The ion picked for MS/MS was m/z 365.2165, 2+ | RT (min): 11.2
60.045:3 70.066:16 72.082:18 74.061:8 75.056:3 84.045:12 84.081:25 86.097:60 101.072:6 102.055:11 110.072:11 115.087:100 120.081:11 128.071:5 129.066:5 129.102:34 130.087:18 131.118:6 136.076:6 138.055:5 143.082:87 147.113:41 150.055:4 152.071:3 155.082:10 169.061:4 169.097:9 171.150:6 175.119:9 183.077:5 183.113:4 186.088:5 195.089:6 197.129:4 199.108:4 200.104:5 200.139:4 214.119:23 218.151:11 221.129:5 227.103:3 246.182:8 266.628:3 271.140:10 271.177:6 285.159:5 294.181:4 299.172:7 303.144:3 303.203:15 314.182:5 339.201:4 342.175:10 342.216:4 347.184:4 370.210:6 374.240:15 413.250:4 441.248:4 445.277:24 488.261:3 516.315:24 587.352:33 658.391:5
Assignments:
- 147.113: y1
- 246.182: y2
- 303.203: y3
- 374.240: y4
- 445.277: y5
- 516.315: y6
- 587.352: y7
- 294.181: y7²⁺
- 658.391: y8
- 143.082: b2
- 214.119: b3
- 285.159: b4
- 129.102: y1-H2O
- 130.087: y1-NH3
- 115.087: a2
- 101.072: internal AG-CO
- 129.066: internal AG
- 200.104: internal AAG
- 271.140: internal AAAG
- 299.172: internal AAGV
- 72.082: imm. V
- 84.081: imm. K-NH3
Rank 1: AAAAAAGVK - 99%
Formula: C31H56N10O10 | Mass error: +0.5 ppm | Matched intensity: 62% | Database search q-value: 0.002 | Protein match: Large ribosomal subunit protein mL54 (mrpl-54, O17839) | Location: 26-34 | Taxon: Caenorhabditis elegans | Observed mass: 728.418 Da

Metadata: Organisms in this study: Caenorhabditis elegans and Homo sapiens. Proteolysis: trypsin. MS2 spectra: HCD, acquired on Q Exactive HF.